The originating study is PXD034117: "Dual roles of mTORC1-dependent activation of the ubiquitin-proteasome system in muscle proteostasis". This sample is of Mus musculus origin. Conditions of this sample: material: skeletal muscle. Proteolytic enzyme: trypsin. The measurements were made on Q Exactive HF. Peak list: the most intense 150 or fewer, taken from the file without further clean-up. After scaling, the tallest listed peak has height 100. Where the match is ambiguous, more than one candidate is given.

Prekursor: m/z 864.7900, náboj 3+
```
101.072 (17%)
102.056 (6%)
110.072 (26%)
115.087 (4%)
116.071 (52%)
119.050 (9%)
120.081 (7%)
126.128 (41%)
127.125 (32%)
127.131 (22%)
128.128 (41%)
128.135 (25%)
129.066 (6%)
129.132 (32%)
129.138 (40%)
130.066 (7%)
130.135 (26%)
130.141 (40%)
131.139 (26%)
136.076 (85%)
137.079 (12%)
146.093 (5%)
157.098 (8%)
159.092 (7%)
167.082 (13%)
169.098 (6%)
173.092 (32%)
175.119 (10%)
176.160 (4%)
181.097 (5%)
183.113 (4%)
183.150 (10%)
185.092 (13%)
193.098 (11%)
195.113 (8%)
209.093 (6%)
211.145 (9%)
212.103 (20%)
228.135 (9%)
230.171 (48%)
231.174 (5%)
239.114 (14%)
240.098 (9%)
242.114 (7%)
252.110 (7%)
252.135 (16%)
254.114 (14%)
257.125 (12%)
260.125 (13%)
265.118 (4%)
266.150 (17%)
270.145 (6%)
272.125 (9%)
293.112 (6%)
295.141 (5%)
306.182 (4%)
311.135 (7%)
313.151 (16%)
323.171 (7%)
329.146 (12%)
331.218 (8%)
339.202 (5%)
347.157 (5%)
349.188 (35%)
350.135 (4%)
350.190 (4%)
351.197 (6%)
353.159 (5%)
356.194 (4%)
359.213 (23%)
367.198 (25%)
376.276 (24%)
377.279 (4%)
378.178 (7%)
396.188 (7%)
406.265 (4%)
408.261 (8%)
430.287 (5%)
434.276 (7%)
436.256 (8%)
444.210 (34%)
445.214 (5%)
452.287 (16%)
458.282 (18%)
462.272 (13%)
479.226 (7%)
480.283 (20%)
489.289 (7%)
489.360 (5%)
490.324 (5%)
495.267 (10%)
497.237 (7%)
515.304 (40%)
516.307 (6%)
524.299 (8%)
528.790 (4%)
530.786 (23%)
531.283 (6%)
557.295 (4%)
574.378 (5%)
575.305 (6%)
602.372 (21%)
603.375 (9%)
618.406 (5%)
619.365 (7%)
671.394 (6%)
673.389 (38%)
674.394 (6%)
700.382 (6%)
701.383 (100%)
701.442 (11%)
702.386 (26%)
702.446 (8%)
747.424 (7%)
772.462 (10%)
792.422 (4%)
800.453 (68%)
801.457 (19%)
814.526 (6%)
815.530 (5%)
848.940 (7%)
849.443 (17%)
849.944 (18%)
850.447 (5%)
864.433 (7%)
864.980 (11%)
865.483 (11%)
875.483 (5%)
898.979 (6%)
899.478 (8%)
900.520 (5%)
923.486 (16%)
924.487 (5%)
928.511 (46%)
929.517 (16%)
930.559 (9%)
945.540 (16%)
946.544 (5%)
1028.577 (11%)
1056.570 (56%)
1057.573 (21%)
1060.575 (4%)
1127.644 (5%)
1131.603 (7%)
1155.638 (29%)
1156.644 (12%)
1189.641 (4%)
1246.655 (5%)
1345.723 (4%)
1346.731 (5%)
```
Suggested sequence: [TMT6plex]-EVGWVQQVPNTTTPPATLPSSGP - almost certain
Modifications: a TMT 6/10/11-plex tag on the N-terminus
Chemical formula: C113[13C]4H183N28[15N]O37
Monoisotopic mass: 2591.3434 Da
Precursor mass error: +1.8 ppm
Share of listed intensity explained: 60%
Backbone bonds with an ion: 15 of 22
Protein: Cytoglobin (Cygb, Q9CX80)
Protein positions: 168-190
Organism: Mus musculus
Precursor neutral mass: 2591.348 Da
Stretches of unproven order: P9-T13, P14-T17
Marked peaks:
* 101.072 = immonium Q
* 102.056 = immonium E
* 116.071 = y1
* 126.128 = reporter ion
* 127.125 = reporter ion
* 127.131 = reporter ion
* 128.128 = reporter ion
* 128.135 = reporter ion
* 129.132 = reporter ion
* 129.138 = reporter ion
* 130.135 = reporter ion
* 130.141 = reporter ion
* 131.139 = reporter ion
* 159.092 = immonium W
* 173.092 = y2
* 230.171 = cleaved tag
* 231.174 = cleaved tag M+1
* 242.114 = y3-H2O
* 252.135 = int PAT-H2O
* 254.114 = int PSS-H2O
* 260.125 = y3
* 266.150 = int PPA
* 270.145 = int PAT
* 272.125 = int PSS
* 295.141 = int PNT-H2O
* 313.151 = int PNT
* 329.146 = y4-H2O
* 331.218 = a1
* 347.157 = y4
* 356.194 = int VQQ
* 359.213 = b1
* 367.198 = int TPPA
* 430.287 = a2
* 444.210 = y5
* 445.214 = y5 M+1
* 458.282 = b2
* 480.283 = int PPATL
* 515.304 = b3
* 516.307 = b3 M+1
* 557.295 = y6
* 673.389 = a4
* 674.394 = a4 M+1
* 701.383 = b4
* 702.386 = b4 M+1
* 772.462 = a5
* 800.453 = b5
* 801.457 = b5 M+1
* 900.520 = a6
* 923.486 = y10
* 924.487 = y10 M+1
* 928.511 = b6
* 929.517 = b6 M+1
* 1028.577 = a7
* 1056.570 = b7
* 1057.573 = b7 M+1
* 1127.644 = a8
* 1155.638 = b8
* 1156.644 = b8 M+1